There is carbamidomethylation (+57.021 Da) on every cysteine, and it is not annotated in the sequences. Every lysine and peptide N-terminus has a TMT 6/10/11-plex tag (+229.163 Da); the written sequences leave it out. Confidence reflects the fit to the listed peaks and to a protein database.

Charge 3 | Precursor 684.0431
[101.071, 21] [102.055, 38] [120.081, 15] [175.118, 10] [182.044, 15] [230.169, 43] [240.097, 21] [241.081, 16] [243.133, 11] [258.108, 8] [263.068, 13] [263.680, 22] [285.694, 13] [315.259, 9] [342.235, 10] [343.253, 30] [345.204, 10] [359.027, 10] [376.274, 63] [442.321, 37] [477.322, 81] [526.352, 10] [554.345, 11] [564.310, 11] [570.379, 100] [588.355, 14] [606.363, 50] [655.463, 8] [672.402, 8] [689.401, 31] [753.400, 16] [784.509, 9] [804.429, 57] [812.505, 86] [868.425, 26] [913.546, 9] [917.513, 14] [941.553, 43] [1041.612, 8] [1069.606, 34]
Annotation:
376.274 → y1
477.322 → y2
606.363 → y3
753.400 → y4
868.425 → y5
343.253 → b1
442.321 → b2
570.379 → b3
812.505 → b5
941.553 → b6
1069.606 → b7
588.355 → y3-H2O
689.401 → y4-CH4SO
804.429 → y5-CH4SO
917.513 → y6-CH4SO
315.259 → a1
784.509 → a5
913.546 → a6
1041.612 → a7
240.097 → int. EQ-H2O
243.133 → int. LE
258.108 → int. EQ
263.068 → int. DM[Oxidation]
101.071 → Imm-Q
102.055 → Imm-E
230.169 → intact tag
Candidates: {"IVQLEEQLDM[Oxidation]ETK": "99%"}
PTMs: oxidation on M10; Calculated monoisotopic mass: 2049.1070 Da; Share of listed intensity explained: 84%; Cleavages seen: 11 of 12; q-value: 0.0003; Source protein: Myosin-9 (MYH9, P14105); Position in protein: 1816-1828; Neutral mass: 2049.107 Da; Stretches of unproven order: L4-E5

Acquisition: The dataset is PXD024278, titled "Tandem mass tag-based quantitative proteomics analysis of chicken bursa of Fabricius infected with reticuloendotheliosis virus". The sample analysed here came from Gallus gallus. The study examines how reticuloendotheliosis virus infection changes the proteome of the chicken bursa of Fabricius over time. Uninfected control chickens were compared with chickens 7, 14, 21 and 28 days after intraperitoneal infection, three chickens per group, using TMT labelling with all groups pooled in each multiplexed set. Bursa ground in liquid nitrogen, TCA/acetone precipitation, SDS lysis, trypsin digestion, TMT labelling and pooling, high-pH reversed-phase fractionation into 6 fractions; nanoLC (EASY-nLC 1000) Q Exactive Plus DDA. Proteins were subjected to digestion with trypsin. Run on Q Exactive Plus, fragmented with HCD.